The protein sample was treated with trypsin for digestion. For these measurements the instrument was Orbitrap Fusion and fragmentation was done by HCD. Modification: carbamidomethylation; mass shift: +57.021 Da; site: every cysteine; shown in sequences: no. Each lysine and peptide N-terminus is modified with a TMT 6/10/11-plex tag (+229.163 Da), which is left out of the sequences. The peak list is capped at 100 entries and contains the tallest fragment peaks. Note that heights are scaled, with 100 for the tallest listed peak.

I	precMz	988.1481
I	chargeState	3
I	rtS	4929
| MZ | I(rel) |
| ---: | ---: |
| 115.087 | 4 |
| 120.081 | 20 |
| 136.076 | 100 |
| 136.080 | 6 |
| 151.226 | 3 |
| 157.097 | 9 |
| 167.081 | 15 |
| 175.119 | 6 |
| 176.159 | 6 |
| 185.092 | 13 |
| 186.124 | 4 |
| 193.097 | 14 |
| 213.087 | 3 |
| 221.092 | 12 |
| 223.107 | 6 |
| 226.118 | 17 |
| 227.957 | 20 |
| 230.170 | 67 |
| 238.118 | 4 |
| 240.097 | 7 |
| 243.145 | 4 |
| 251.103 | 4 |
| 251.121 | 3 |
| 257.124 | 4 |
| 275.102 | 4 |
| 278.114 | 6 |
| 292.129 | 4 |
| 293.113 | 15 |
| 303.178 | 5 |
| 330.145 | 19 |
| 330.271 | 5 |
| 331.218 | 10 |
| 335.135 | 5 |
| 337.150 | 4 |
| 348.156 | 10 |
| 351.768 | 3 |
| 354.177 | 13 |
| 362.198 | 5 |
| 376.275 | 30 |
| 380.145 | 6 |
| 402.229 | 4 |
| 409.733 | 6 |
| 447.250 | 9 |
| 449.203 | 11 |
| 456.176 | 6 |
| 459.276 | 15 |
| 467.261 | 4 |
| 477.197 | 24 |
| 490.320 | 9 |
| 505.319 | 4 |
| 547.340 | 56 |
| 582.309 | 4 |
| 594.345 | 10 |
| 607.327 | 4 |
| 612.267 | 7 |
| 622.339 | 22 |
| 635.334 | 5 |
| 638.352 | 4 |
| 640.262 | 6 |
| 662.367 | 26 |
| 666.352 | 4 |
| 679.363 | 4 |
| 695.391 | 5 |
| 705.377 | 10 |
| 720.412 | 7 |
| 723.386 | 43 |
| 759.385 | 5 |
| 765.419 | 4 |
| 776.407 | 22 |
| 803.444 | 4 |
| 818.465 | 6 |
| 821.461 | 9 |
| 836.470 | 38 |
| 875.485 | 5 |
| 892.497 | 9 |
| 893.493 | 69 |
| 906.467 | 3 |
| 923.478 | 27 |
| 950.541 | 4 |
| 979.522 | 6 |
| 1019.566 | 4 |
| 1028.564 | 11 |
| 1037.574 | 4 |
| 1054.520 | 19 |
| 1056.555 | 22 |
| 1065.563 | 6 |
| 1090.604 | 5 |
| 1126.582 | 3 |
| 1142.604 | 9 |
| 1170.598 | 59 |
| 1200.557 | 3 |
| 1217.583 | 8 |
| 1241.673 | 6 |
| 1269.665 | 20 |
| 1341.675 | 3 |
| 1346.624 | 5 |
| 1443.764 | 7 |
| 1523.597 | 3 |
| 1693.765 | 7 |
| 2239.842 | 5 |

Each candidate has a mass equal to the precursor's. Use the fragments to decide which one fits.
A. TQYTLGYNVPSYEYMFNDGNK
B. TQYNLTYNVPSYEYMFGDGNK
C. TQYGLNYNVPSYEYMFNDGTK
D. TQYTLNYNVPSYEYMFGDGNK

Best fit: A
The b and y ions that match come to 19 for A, 7 for B, 5 for C and 9 for D.

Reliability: 0.99
Peak labels:
120.08  Imm-F
136.08  Imm-Y
157.10  internal PS-CO
167.08  internal PS-H2O
185.09  internal PS
193.10  internal GY-CO
221.09  internal GY
223.11  internal SY-CO
230.17  intact tag
251.10  internal SY
275.10  internal YE-H2O
278.11  internal YN
292.13  internal QY
293.11  internal YE
330.15  internal PSY-H2O
331.22  b1
335.14  internal GYN
348.16  internal PSY
376.28  y1
380.15  internal SYE
456.18  internal YEY
459.28  b2
477.20  internal PSYE
490.32  y2
547.34  y3
594.35  a3
622.34  b3
640.26  internal PSYEY
662.37  y4
695.39  a4
705.38  b4-H2O
723.39  b4
759.39  y5-NH3
776.41  y5
818.47  b5-H2O
836.47  b5
875.49  b6-H2O
893.49  b6
923.48  y6
1028.56  a7
1054.52  y7
1056.56  b7
1142.60  a8
1170.60  b8
1200.56  y8-NH3
1217.58  y8
1241.67  a9
1269.67  b9
1346.62  y9
1693.77  y12